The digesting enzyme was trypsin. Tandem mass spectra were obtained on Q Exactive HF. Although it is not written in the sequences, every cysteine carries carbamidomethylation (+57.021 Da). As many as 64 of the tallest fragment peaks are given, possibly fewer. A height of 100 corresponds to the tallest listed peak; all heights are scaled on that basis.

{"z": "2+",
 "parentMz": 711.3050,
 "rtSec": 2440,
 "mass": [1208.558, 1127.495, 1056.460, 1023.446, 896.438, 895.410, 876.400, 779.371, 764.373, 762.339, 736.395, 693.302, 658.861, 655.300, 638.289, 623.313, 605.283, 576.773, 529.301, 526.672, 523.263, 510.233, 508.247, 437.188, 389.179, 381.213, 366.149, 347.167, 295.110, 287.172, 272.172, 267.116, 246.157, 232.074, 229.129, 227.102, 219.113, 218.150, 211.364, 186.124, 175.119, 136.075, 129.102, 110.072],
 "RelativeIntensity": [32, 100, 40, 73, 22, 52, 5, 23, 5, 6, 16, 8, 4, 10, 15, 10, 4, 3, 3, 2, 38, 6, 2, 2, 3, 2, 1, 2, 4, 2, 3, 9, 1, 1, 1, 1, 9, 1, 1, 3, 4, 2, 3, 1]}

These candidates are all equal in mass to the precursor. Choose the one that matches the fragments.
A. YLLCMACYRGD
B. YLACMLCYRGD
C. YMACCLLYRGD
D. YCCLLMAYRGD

Which one? C, YMACCLLYRGD. Matching b and y ions: 2 for A, 2 for B, 9 for C and 2 for D.

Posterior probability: 0.99
Peak labels: {"Y immonium": 136.075, "a2": 267.116, "b2": 295.110, "y3": 347.167, "b3": 366.149, "y4": 510.233, "y5": 623.313, "y6": 736.395, "y7": 896.438, "y8": 1056.460, "y9": 1127.495}